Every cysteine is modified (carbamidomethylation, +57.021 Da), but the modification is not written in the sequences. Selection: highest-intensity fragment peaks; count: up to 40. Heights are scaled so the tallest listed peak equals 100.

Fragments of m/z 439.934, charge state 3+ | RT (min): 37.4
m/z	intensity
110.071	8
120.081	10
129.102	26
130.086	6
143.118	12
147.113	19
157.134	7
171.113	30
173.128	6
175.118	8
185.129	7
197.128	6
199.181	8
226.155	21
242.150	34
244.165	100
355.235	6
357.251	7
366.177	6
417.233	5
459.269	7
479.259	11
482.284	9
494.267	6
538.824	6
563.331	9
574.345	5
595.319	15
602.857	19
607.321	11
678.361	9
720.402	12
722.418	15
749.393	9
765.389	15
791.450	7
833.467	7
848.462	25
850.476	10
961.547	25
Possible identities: {"LGALLQHEVLPK": 0.99}
Elemental formula: C61H104N16O16 | Explained intensity: 70% | Backbone bonds with an ion: 9 of 11 | Measured neutral mass: 1316.780 Da | Order not shown by the fragments: H7-V9
Peak labels: 244.165 is y2 | 242.150 is b3 | 171.113 is b2 | 129.102 is y1-H2O | 961.547 is b9 | 226.155 is y2-H2O | 602.857 is y11(2+) | 147.113 is y1 | 722.418 is y6 | 143.118 is a2 | 479.259 is HEVL internal | 850.476 is y7 | 482.284 is y8(2+) | 110.071 is Imm-H | 357.251 is y3 | 157.134 is AL-CO internal | 185.129 is AL internal | 538.824 is y9(2+) | 366.177 is HEV internal | 130.086 is y1-NH3 | 355.235 is b4 | 574.345 is y10(2+) | 417.233 is y7-NH3(2+)

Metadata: The digest was prepared with trypsin. The spectra were recorded on Q Exactive HF.